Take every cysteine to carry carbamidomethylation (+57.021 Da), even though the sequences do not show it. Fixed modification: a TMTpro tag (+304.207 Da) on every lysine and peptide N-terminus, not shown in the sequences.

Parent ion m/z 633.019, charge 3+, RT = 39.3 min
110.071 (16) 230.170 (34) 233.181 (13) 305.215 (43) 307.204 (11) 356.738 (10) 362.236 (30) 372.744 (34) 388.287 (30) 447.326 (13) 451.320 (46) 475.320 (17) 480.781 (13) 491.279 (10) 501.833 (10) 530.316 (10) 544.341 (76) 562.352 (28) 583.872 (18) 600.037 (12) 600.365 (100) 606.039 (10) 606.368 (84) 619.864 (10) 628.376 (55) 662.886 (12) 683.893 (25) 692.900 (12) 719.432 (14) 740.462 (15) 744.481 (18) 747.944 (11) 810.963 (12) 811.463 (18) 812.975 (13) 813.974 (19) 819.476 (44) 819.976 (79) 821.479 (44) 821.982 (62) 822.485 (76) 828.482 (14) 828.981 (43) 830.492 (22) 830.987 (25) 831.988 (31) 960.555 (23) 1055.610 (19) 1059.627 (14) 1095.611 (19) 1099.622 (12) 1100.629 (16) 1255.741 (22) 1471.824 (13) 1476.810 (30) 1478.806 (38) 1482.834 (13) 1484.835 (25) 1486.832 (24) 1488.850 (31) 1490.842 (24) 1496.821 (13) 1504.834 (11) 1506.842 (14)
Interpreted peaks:
mz,ion
451.320,y1
744.481,y3
372.744,y3^2+
960.555,y5
480.781,y5^2+
1059.627,y6
530.316,y6^2+
1255.741,y8
628.376,y8^2+
362.236,b1
475.320,b2
619.864,y8-17^2+
662.886,y9-98^2+
719.432,y10-98^2+
544.341,b3-98
740.462,b5-98
1055.610,b8-98
447.326,a2
600.365,precursor-98^3+
110.071,immonium H
305.215,whole tag
ID: GIS[+79.9663]PVVSEHRK, 90%
Modified residues: phosphorylation on S3
Cleavages seen: 7 of 10
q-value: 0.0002
From protein: Ataxin-2 (ATXN2, Q99700)
Protein's organism: Homo sapiens
Observed mass: 1896.035 Da

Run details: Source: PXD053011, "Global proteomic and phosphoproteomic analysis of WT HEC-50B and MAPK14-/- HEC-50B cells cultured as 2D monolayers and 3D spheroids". The sample material stems from Homo sapiens. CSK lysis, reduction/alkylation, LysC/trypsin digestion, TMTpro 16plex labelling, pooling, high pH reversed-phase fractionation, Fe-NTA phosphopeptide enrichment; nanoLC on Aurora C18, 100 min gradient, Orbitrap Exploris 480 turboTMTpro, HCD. The protein sample was treated with trypsin for digestion. Fragmentation was carried out by HCD, with Orbitrap Exploris 480 as the instrument.